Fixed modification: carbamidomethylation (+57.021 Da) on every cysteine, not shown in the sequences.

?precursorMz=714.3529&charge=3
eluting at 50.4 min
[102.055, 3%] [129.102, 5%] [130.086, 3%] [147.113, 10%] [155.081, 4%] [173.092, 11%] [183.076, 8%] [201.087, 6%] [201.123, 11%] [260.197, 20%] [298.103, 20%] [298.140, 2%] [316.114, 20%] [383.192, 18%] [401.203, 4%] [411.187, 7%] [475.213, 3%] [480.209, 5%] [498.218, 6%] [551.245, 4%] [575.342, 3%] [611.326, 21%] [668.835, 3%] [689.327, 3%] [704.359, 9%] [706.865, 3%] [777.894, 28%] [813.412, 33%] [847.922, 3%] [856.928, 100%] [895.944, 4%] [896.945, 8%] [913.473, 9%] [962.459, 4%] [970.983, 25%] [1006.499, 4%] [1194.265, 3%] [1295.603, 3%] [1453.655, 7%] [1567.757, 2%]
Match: EADISAFADYRPTEVTDLK
Probability correct: 99%
PTMs: none
Theoretical neutral mass: 2140.0324 Da
Precursor error: +2.1 ppm
Explained intensity: 83%
Bond coverage: 12 of 18
Protein match: Dihydrolipoyllysine-residue acetyltransferase component of pyruvate dehydrogenase complex, mitochondrial (DLAT, P10515)
Protein positions: 297-315
Order not fixed by the main ion series: Y10-E14, V15-D17
Labelled peaks: 147.113 y1, 260.197 y2, 575.342 y5, 611.326 y10++, 668.835 y11++, 704.359 y12++, 777.894 y13++, 813.412 y14++, 856.928 y15++, 913.473 y16++, 970.983 y17++, 1006.499 y18++, 201.087 b2, 316.114 b3, 129.102 y1-H2O, 130.086 y1-NH3, 847.922 y15-H2O++, 183.076 b2-H2O, 298.103 b3-H2O, 411.187 b4-H2O, 498.218 b5-H2O, 102.055 a1, 173.092 a2, 201.123 int(IS)

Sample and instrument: The sample was taken from Homo sapiens. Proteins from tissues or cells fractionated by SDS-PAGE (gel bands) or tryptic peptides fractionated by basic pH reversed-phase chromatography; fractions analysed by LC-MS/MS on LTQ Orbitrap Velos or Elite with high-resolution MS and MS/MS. Recorded for this sample: clinical group: histologically normal; time: adult; material: heart; extract: basic reversed-phase peptide fractionation; method: basic reversed-phase fractionation, LTQ Orbitrap Velos; fraction: 02. The peptides result from digestion with trypsin. Which fragmentation method? HCD.